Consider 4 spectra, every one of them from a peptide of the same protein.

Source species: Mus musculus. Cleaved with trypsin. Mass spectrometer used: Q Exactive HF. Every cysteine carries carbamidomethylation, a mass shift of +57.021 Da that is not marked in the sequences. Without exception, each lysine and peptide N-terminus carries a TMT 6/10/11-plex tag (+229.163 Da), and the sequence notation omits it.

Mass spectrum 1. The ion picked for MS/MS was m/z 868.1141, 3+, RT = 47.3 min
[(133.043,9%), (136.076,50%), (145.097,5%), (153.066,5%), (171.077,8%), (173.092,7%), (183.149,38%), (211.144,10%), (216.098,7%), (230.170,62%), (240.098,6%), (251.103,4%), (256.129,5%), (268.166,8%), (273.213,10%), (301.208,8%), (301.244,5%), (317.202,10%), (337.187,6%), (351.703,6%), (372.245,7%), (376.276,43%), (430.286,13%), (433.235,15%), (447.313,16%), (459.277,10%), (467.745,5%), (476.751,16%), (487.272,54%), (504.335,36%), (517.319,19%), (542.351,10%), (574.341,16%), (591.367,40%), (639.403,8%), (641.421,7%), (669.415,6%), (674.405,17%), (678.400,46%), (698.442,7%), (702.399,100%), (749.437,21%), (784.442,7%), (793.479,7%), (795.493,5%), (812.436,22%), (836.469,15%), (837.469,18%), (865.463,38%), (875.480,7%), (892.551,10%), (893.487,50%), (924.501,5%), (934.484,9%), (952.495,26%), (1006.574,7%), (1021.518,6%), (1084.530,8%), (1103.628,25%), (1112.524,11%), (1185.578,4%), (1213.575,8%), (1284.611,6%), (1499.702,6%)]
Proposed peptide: SLSGQYSCTATNPIGSASSGAK
Confidence: 0.99
Other contenders: -
Peak assignments: y1 +K (376.28), y2 +A (447.31), y3 +G (504.34), y4 +S (591.37), y5 +S (678.40), y6 +A (749.44), y7 +S (836.47), y8 +G (893.49), y9 +I (1006.57), y10 +P (1103.63), b1 +S (317.20), b2 +L (430.29), b3 +S (517.32), b4 +G (574.34), b5 +Q (702.40), b6 +Y (865.46), b7 +S (952.50), b8 +C (1112.52), b9 +T (1213.58), b10 +A (1284.61), b12 +TN (1499.70), y8-H2O (875.48), b7-H2O (934.48), a5 (674.41), a6 (837.47), a7 (924.50), a8 (1084.53), a9 (1185.58), int TA-CO (145.10), int TA (173.09), int PI-CO (183.15), int PI (211.14), int TN (216.10), int YS (251.10), int PIG (268.17), Imm-C(cam) (133.04), Imm-Y (136.08), tag ion (230.17)

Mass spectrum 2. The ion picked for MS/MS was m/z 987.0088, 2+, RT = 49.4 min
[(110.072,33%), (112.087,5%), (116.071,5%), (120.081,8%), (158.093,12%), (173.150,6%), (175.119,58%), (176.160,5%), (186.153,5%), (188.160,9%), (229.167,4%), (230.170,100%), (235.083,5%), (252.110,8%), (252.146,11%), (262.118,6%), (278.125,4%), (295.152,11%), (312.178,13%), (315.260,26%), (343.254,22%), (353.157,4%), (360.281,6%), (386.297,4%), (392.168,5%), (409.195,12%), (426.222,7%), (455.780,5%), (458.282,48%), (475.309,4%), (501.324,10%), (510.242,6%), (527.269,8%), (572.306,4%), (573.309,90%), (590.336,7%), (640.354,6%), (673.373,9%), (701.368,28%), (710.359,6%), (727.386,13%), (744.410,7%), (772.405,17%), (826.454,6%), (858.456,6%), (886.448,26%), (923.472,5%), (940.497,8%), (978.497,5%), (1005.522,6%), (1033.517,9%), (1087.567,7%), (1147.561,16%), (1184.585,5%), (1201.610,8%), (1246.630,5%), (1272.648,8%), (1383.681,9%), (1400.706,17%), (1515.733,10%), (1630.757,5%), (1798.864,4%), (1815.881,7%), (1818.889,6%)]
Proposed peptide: LDDQANFNVSLTNHR
Confidence: 0.99
Other contenders: -
Peak assignments: y1 +R (175.12), y2 +H (312.18), y3 +N (426.22), y4 +T (527.27), y5 +L (640.35), y6 +S (727.39), y7 +V (826.45), y8 +N (940.50), y9 +F (1087.57), y10 +N (1201.61), y11 +A (1272.65), y12 +Q (1400.71), y13 +D (1515.73), y14 +D (1630.76), b1 +L (343.25), b2 +D (458.28), b3 +D (573.31), b4 +Q (701.37), b5 +A (772.41), b6 +N (886.45), b7 +F (1033.52), b8 +N (1147.56), b9 +V (1246.63), y1-NH3 (158.09), y2-NH3 (295.15), y3-NH3 (409.20), y4-NH3 (510.24), y6-NH3 (710.36), y8-NH3 (923.47), y10-NH3 (1184.59), y12-NH3 (1383.68), a1 (315.26), a4 (673.37), a5 (744.41), a6 (858.46), a7 (1005.52), p-NH3++ (978.50), int NH (252.11), int NF (262.12), int TNH (353.16), Imm-H (110.07), Imm-R-NH3 (112.09), Imm-F (120.08), tag ion (230.17)

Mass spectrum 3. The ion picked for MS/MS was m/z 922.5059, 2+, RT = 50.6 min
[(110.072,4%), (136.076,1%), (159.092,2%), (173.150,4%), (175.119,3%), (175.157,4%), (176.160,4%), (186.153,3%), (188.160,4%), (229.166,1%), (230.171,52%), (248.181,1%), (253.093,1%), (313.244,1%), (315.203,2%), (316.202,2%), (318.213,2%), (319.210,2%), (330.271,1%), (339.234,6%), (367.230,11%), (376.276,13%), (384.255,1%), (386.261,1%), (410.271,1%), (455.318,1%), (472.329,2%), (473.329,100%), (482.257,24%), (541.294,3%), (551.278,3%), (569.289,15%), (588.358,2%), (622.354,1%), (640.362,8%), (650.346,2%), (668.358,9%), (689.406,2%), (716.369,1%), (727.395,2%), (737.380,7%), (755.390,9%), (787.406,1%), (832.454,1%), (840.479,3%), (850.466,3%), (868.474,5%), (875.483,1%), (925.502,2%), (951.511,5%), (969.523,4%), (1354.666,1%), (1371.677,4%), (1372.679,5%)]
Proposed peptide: HDSVSLTWTDPK
Confidence: 0.99
Other contenders: -
Peak assignments: y1 +K (376.28), y2 +P (473.33), y3 +D (588.36), y4 +T (689.41), y5 +W (875.48), b1 +H (367.23), b2 +D (482.26), b3 +S (569.29), b4 +V (668.36), b5 +S (755.39), b6 +L (868.47), b7 +T (969.52), b10 +WTD (1371.68), y2-H2O (455.32), b3-H2O (551.28), b4-H2O (650.35), b5-H2O (737.38), b6-H2O (850.47), b7-H2O (951.51), a1 (339.23), a3 (541.29), a4 (640.36), a5 (727.40), a6 (840.48), Imm-H (110.07), Imm-W (159.09), tag ion (230.17), b10 13C (1372.68)

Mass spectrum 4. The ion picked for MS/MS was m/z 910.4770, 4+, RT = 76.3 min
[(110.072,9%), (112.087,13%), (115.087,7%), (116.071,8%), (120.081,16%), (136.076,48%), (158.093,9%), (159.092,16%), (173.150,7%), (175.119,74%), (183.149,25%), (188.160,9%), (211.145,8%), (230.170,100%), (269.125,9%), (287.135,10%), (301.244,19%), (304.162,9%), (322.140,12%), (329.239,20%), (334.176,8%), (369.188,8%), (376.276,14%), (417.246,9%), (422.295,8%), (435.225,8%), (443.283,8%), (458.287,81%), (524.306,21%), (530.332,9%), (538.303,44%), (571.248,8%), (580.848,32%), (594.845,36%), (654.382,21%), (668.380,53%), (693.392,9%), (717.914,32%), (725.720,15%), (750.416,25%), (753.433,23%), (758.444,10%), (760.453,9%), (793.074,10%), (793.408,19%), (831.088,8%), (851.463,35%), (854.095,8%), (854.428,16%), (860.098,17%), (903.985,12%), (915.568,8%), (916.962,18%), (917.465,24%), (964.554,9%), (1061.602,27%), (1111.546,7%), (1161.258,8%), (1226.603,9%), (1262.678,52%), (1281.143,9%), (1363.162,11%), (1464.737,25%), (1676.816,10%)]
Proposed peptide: VNKDCIFVAWDRPDSDGGSPITGYLIER
Confidence: 0.99
Other contenders: -
Peak assignments: y1 +R (175.12), y2 +E (304.16), y3 +I (417.25), y4 +L (530.33), y5 +Y (693.39), y6 +G (750.42), y7 +T (851.46), y8 +I (964.55), y9 +P (1061.60), y12 +GGS (1262.68), y14 +SD (1464.74), y16 +PD (1676.82), y17++ +R (916.96), b1 +V (329.24), b2 +N (443.28), b4 +KD (915.57), b4++ (458.29), b5++ +C (538.30), b6++ +I (594.85), b7++ +F (668.38), b8++ +V (717.91), b9++ +A (753.43), b11++ +WD (903.99), b14+++ +RPD (725.72), b16+++ +SD (793.07), b18+++ +GG (831.09), b19+++ +S (860.10), y1-NH3 (158.09), y2-NH3 (287.14), a1 (301.24), int PI-CO (183.15), int PI (211.15), int TGY (322.14), int GYL (334.18), int DRP (369.19), int ITGY (435.23), Imm-R-NH3 (112.09), Imm-F (120.08), Imm-Y (136.08), Imm-W (159.09), tag ion (230.17), b16+++ 13C (793.41), y17++ 13C (917.47)

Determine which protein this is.
Titin (Ttn, A2ASS6).